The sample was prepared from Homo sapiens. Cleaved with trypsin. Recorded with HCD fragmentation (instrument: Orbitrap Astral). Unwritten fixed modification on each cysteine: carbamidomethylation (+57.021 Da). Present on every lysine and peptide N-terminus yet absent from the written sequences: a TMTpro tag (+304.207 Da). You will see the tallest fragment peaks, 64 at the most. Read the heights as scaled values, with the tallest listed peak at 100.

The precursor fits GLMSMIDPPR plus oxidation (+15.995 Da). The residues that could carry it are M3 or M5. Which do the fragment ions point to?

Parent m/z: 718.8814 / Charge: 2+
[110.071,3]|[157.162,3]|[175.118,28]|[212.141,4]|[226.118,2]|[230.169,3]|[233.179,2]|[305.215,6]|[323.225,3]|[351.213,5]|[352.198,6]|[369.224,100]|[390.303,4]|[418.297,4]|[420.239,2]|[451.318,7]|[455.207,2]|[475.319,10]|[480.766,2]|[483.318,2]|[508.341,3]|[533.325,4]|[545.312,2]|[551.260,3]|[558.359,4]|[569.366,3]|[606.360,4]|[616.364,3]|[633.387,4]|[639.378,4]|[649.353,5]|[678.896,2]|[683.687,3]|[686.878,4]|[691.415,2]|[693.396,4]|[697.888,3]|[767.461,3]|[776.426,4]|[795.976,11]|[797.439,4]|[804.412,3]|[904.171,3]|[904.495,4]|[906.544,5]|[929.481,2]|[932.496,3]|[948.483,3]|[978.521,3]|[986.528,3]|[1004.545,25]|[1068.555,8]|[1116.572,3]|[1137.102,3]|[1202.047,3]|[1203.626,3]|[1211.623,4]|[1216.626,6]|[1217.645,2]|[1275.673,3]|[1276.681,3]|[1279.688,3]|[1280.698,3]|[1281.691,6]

The modification must be on M5, not on M3, to fit b3 at 606.360 and b4 at 693.396. M5 is the site: GLMSM(ox)IDPPR.

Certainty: 0.98
Interpreted peaks: y3 at 369.224; y1 at 175.118; b7-CH4SO at 1004.545; b2 at 475.319; y3-NH3 at 352.198; tag ion at 305.215; y3-H2O at 351.213; b3 at 606.360; b4 at 693.396; b5-CH4SO at 776.426; prec-CH4SO²⁺ at 686.878